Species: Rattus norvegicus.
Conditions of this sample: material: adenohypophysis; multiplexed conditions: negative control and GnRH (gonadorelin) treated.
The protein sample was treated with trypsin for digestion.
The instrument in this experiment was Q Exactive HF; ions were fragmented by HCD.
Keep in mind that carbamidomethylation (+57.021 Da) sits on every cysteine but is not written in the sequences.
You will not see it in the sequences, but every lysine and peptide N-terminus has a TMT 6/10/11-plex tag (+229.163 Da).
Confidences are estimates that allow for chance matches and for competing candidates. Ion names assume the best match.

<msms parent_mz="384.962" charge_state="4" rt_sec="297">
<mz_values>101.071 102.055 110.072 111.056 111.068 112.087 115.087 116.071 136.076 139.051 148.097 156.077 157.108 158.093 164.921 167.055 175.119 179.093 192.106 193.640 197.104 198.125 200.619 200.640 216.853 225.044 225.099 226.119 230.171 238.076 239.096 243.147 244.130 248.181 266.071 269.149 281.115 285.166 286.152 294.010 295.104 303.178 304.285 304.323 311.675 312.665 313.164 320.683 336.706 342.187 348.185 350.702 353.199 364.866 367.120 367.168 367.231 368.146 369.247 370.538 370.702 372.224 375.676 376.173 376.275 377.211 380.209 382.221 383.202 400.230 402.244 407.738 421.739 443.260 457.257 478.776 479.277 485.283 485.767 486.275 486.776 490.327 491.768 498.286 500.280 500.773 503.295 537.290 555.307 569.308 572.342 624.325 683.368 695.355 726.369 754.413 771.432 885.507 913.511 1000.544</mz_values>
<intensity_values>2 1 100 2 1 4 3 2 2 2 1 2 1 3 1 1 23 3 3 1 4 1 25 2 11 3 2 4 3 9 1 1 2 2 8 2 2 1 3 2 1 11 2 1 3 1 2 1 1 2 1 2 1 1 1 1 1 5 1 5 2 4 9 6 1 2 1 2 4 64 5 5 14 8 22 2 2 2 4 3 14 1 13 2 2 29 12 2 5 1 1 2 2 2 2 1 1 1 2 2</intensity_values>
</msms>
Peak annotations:
y1 175.119
y2 303.178
y3 400.230
y3^2 200.619
y4 537.290
y4^2 269.149
y5 624.325
y5^2 312.665
y6 695.355
y6^2 348.185
b1^2 193.640
b3 572.342
b4^2 350.702
b5 771.432
b6^2 421.739
b7 913.511
b7^2 457.257
b8 1000.544
b8^2 500.773
b9^2 569.308
y1-H2O 157.108
y1-NH3 158.093
y2-H2O 285.166
y2-NH3 286.152
y3-H2O 382.221
y3-NH3 383.202
y3-NH3^2 192.106
b2-NH3 498.286
b3-NH3 555.307
b4-NH3 683.368
b4-NH3^2 342.187
b5-NH3 754.413
b5-H2O^2 377.211
b8-H2O^2 491.768
int(SH-CO) 197.104
int(PQ-CO) 198.125
int(SH) 225.099
int(PQ) 226.119
imm. Q 101.071
imm. E 102.055
imm. H 110.072
imm. R-NH3 112.087
whole tag 230.171
Peptide: REGQAAASHPQR
Confidence in the match: near certain, 99%
Close rivals: n/a
Mods: only the fixed ones; Molecular formula: C60[13C]4H106N23[15N]O20; Share of listed intensity explained: 68%; Bond coverage: 10 of 11; Residues whose order the peaks leave open: E2-G3